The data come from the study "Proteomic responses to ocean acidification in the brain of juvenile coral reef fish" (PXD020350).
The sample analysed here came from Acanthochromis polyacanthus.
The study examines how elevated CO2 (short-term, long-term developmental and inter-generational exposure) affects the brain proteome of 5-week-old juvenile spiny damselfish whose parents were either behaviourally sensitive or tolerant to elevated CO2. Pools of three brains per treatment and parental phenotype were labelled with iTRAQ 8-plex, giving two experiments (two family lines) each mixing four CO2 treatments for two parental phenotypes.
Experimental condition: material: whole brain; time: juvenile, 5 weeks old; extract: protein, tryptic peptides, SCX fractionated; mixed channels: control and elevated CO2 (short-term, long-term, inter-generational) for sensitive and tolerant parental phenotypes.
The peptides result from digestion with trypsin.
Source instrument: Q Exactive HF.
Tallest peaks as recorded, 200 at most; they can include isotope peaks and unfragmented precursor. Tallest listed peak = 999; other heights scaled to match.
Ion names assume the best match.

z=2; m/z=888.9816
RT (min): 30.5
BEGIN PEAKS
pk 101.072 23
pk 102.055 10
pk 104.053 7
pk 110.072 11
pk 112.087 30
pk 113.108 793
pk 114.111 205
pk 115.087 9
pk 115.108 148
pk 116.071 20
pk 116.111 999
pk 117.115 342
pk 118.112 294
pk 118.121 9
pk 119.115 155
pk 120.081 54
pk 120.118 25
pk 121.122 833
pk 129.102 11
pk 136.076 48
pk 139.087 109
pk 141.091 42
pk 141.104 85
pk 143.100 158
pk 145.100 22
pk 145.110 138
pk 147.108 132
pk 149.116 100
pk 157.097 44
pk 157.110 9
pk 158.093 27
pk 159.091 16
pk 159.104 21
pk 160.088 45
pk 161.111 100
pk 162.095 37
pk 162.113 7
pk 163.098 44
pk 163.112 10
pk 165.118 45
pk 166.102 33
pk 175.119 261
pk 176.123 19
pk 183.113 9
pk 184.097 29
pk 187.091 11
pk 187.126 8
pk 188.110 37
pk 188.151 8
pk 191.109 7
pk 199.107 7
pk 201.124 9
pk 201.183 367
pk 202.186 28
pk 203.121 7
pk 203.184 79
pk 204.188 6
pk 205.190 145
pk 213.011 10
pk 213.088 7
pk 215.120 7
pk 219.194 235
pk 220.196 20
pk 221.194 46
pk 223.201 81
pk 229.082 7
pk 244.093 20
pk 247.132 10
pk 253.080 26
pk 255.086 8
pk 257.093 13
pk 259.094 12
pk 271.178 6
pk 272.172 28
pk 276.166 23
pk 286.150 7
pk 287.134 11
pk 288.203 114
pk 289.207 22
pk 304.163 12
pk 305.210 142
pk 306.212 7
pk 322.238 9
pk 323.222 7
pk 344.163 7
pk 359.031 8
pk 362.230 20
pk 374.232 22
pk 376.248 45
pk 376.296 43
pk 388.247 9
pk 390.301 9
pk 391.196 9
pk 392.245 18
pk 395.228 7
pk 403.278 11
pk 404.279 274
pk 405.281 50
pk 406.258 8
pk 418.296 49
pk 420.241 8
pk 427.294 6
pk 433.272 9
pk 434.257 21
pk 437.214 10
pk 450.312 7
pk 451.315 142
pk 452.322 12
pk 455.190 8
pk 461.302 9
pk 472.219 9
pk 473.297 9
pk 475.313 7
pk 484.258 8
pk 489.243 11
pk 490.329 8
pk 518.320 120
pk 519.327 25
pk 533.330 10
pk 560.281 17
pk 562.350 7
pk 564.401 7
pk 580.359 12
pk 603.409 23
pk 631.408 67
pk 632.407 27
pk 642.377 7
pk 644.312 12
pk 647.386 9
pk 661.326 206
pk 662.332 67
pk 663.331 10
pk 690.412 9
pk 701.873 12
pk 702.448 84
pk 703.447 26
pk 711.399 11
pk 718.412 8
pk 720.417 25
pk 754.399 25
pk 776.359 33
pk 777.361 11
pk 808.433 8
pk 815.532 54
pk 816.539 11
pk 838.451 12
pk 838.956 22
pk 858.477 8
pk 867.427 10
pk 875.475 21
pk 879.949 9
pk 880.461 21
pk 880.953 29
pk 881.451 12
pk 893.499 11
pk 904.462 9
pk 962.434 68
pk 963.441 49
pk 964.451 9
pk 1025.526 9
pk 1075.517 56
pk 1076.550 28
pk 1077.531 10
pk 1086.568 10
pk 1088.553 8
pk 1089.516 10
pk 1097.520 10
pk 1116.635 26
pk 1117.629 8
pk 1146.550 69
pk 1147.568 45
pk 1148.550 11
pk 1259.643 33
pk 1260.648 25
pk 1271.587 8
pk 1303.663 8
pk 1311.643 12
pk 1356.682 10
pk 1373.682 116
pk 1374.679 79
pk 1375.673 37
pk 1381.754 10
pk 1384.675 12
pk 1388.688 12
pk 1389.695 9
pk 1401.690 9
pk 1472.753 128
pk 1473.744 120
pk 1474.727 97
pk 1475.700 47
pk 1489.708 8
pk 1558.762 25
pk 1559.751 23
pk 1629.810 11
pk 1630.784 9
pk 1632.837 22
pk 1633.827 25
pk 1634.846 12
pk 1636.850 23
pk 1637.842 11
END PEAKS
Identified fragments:
175.119  y1
304.163  y2
489.243  y4
560.281  y5
661.326  y6
776.359  y7
962.434  y8
1075.517  y9
1146.550  y10
1259.643  y11
1373.682  y12
404.279  b1
518.320  b2
631.408  b3
702.448  b4
815.532  b5
1116.635  b7
157.110  y1-H2O
158.093  y1-NH3
286.150  y2-H2O
287.134  y2-NH3
472.219  y4-NH3
490.329  a2
603.409  a3
880.461  precursor-NH3²⁺
101.072  Q immonium
102.055  E immonium
112.087  R-NH3 immonium
159.091  W immonium
305.210  cleaved tag
113.108  reporter ion
114.111  reporter ion
115.108  reporter ion
116.111  reporter ion
117.115  reporter ion
118.112  reporter ion
118.121  reporter ion
119.115  reporter ion
120.118  reporter ion
121.122  reporter ion
176.123  y1+i
306.212  cleaved tag+i
405.281  b1+i
519.327  b2+i
632.407  b3+i
662.332  y6+i
663.331  y6+2i
703.447  b4+i
777.361  y7+i
816.539  b5+i
963.441  y8+i
964.451  y8+2i
1117.629  b7+i
1260.648  y11+i
1374.679  y12+i
1375.673  y12+2i
Rank 1: (+304.21)-VNLAIWDTAGQER
Confidence in the match: confident
Mass error: +0.8 ppm
Cleavages seen: 11 of 12
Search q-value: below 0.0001
Protein: Ras-related protein Rab-21 (A0A3Q1G9Q9)
Protein positions: 67-79
Protein's organism: Acanthochromis polyacanthus
Measured neutral mass: 1775.949 Da
Order taken from the database: G10-Q11